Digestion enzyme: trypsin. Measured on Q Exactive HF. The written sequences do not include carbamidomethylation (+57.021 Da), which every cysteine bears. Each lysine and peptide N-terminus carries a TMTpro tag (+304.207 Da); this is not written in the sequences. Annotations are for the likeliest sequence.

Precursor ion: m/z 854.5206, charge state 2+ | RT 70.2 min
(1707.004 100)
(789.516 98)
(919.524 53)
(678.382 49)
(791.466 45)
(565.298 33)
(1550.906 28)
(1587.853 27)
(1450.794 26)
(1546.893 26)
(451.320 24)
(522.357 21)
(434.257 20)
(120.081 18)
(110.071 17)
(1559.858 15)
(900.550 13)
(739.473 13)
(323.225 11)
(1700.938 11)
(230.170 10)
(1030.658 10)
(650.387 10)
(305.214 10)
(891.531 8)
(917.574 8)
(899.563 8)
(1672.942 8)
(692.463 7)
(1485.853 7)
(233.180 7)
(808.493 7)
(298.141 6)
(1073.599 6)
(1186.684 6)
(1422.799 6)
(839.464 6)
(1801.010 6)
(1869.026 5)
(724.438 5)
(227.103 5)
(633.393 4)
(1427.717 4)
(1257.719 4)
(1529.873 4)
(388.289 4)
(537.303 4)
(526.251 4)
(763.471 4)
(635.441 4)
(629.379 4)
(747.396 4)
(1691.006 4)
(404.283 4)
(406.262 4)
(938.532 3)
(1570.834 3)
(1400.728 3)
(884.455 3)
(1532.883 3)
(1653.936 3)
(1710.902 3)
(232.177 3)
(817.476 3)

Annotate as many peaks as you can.
451.32 is y1 +K, 522.36 is y2 +A, 635.44 is y3 +I, 692.46 is y4 +G, 789.52 is y5 +P, 917.57 is y6 +Q, 1030.66 is y7 +I, 434.26 is b1 +E, 565.30 is b2 +M, 678.38 is b3 +I, 791.47 is b4 +I, 919.52 is b5 +Q, 1073.60 is b7 +PG, 1186.68 is b8 +I, 1257.72 is b9 +A, 900.55 is y6-NH3, 629.38 is y9-NH3++, 406.26 is a1, 537.30 is a2, 650.39 is a3, 763.47 is a4, 891.53 is a5, 305.21 is whole tag

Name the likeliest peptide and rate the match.
EMIIQPGIAK
Match confidence: confident
Could also be: none